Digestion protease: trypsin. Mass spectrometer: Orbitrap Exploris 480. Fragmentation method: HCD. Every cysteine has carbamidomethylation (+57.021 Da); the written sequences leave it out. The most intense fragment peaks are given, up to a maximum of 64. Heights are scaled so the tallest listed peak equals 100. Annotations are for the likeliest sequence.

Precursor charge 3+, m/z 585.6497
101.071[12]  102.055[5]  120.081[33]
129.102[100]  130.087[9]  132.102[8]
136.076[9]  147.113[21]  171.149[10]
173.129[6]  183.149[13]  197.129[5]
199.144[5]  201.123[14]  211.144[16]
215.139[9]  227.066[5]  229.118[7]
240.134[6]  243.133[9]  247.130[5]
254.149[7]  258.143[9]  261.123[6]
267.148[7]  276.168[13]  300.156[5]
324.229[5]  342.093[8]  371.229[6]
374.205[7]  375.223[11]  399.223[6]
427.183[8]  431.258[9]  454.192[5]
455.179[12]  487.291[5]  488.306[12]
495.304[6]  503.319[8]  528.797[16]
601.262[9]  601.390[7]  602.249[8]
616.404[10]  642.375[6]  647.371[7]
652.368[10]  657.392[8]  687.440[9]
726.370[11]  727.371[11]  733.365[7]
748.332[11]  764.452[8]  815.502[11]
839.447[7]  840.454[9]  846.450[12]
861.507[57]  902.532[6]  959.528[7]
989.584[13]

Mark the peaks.
ion	m/z
y1	147.113
y3	375.223
y4	488.306
y5	601.390
y6	764.452
y7	861.507
y7²⁺	431.258
y8²⁺	495.304
y10²⁺	642.375
y1-H2O	129.102
y1-NH3	130.087
y2-H2O	258.143
b2-NH3	227.066
b3-NH3	342.093
b4-H2O	454.192
b4-NH3	455.179
b5-H2O	601.262
b5-NH3	602.249
b6-H2O	748.332
a1	101.071
internal PYI	374.205
internal PYII	487.291
Imm-E	102.055
Imm-F	120.081
Imm-Y	136.076

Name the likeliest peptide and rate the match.
#1 QDDLFFKPYIIVEK	0.99
Probable second peptide in the scan: LEGVPVGISSGAALTAAIK, 3+, precursor 585.34. Ions: b2 243.133, b3 300.156, b4 399.223, y5 503.319, y6 616.404, b7 652.368, y7 687.440, y10 902.532